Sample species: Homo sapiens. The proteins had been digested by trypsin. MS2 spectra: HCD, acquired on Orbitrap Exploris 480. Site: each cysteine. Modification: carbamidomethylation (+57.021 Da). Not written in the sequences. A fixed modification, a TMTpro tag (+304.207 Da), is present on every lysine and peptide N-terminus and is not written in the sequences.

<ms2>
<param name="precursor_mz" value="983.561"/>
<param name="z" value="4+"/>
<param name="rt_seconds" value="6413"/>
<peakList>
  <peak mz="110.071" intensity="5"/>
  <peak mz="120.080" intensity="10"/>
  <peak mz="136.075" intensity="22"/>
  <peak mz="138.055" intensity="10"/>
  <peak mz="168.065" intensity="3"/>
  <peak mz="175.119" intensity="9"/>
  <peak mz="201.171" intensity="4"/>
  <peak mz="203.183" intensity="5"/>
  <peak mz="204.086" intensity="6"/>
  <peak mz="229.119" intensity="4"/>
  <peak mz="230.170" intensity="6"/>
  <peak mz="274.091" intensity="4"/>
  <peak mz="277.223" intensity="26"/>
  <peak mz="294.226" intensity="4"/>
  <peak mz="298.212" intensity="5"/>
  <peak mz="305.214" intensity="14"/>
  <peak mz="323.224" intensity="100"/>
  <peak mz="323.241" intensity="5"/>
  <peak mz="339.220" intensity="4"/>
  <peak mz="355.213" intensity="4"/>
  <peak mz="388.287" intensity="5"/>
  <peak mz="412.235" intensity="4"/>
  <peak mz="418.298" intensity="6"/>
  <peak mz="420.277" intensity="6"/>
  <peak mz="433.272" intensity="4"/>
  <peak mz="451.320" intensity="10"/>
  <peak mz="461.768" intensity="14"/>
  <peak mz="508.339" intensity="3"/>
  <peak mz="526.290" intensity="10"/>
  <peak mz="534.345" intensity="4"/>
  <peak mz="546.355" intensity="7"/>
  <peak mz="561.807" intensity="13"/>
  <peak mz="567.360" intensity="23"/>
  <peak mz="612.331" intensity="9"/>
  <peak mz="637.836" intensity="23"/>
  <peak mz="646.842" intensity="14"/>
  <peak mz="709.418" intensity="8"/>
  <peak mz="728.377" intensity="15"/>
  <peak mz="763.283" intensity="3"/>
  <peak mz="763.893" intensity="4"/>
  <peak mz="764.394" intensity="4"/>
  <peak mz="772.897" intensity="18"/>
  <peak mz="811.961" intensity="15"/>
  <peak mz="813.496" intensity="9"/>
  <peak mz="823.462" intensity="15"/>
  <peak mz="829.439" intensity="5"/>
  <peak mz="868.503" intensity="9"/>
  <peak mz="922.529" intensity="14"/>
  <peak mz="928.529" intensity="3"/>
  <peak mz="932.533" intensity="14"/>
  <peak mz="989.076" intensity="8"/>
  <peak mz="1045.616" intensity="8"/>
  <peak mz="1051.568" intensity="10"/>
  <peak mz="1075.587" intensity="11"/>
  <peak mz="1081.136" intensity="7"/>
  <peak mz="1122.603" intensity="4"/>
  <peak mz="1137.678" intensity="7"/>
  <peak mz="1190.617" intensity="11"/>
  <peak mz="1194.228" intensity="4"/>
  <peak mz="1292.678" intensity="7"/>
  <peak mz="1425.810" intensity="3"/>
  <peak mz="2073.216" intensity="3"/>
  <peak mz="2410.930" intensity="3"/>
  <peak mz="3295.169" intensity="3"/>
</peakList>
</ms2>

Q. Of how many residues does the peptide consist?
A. 29 residues.

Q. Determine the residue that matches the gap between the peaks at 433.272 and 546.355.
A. Measured gap 113.083 versus residue mass 113.084: a match to leucine or isoleucine (L/I).

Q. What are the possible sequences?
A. QLYNVEATSYALLALLQLKDFDFVPPVVR
Reliability: 99%

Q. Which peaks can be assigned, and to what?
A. 120.080 is immonium F; 136.075 is immonium Y; 175.119 is y1; 298.212 is ALL internal; 305.214 is whole tag; 433.272 is b1; 546.355 is b2; 567.360 is y5; 709.418 is b3; 811.961 is y11²⁺; 813.496 is y7; 823.462 is b4; 868.503 is y12²⁺; 922.529 is b5; 928.529 is y8; 932.533 is y13²⁺; 989.076 is y14²⁺; 1045.616 is y15²⁺; 1051.568 is b6; 1075.587 is y9; 1081.136 is y16²⁺; 1122.603 is b7; 1137.678 is y17²⁺; 1190.617 is y10; 1194.228 is y18²⁺; 1292.678 is b9-H2O; 2073.216 is y15-NH3